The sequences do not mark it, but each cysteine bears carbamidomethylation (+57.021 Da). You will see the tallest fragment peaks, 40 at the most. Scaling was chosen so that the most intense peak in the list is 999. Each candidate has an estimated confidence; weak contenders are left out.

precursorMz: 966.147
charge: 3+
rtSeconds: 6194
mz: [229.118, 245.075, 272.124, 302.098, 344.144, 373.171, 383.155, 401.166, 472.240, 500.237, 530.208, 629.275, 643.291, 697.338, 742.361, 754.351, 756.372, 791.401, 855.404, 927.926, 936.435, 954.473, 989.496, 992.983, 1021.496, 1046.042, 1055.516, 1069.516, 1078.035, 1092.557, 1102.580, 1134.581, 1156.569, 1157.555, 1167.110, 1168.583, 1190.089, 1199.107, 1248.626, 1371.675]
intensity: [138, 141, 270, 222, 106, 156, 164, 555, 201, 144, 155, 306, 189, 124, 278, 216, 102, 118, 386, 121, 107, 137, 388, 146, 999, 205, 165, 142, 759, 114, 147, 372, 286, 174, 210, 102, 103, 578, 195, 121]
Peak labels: 697.338 is y5, 754.351 is y6, 855.404 is y7, 954.473 is y8, 1055.516 is y9, 1156.569 is y10, 1371.675 is y12, 936.435 is y16(2+), 992.983 is y17(2+), 1021.496 is y18(2+), 1078.035 is y19(2+), 1134.581 is y20(2+), 1199.107 is y21(2+), 1248.626 is y22(2+), 272.124 is b3, 401.166 is b4, 500.237 is b5, 629.275 is b6, 742.361 is b7, 791.401 is y7-CH4SO, 927.926 is y16-NH3(2+), 989.496 is y18-CH4SO(2+), 1046.042 is y19-CH4SO(2+), 1069.516 is y19-NH3(2+), 1102.580 is y20-CH4SO(2+), 1190.089 is y21-H2O(2+), 383.155 is b4-H2O, 373.171 is a4, 472.240 is a5, 229.118 is int. EV, 245.075 is int. DE, 302.098 is int. GDE, 344.144 is int. DEV
ID: VGDEVEIIGLQEENSKTTVTGVEM[Oxidation]FR [near certain, 99%]
Modified residues: oxidation on M24; Chemical formula: C123H202N32O46S; Calculated mass: 2895.4172 Da; Backbone bonds with an ion: 15 of 25; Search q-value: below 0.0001; Measured neutral mass: 2895.419 Da

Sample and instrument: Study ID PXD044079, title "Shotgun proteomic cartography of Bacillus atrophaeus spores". The material is from Bacillus atrophaeus ATCC 9372. Experimental condition: strain: ATCC 9372; material: spores; extract: SDS-PAGE single band, trypsin digest. Proteins were cut into peptides with trypsin. The measurements were made on Q Exactive HF.